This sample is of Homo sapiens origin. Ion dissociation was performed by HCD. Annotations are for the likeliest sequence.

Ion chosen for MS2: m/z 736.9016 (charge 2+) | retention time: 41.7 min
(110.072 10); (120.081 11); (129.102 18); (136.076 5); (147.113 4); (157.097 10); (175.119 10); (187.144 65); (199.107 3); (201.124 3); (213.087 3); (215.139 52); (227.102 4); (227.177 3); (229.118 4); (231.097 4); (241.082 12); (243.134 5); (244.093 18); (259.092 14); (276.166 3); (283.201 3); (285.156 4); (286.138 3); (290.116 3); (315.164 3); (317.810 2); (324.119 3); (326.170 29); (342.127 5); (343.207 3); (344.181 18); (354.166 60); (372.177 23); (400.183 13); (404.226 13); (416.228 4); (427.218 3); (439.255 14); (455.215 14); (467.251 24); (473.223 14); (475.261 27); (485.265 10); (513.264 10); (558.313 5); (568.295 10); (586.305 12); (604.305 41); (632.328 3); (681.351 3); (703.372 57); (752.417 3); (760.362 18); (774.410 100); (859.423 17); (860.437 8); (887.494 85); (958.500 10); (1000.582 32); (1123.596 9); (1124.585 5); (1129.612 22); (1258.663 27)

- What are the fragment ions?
  - 175.119: y(1)
- 187.144: a(2)
- 201.124: int(VE-CO)
- 215.139: b(2)
- 227.177: int(LL)
- 229.118: int(VE)
- 231.097: int(EE-CO)
- 241.082: int(EE-H2O)
- 243.134: int(LE)
- 259.092: int(EE)
- 276.166: y(2)
- 326.170: b(3)-H2O
- 344.181: b(3)
- 354.166: int(LEE-H2O)
- 372.177: int(LEE)
- 404.226: y(4)
- 455.215: b(4)-H2O
- 473.223: b(4)
- 475.261: y(5)
- 558.313: a(5)
- 568.295: b(5)-H2O
- 586.305: b(5)
- 604.305: y(6)
- 703.372: y(7)
- 752.417: b(7)-H2O
- 774.410: y(8)
- 887.494: y(9)
- 1000.582: y(10)
- 1129.612: y(11)
- 1258.663: y(12)

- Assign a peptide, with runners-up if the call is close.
  * TLEELLAVEAGATR	0.99

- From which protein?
  U8 snoRNA-decapping enzyme (NUDT16, Q96DE0), residues 116 to 129.

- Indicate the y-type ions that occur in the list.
  y1, y2, y4, y5, y6, y7, y8, y9, y10, y11 and y12.

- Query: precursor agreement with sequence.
  The expected m/z is 736.9014, making the error +0.3 ppm.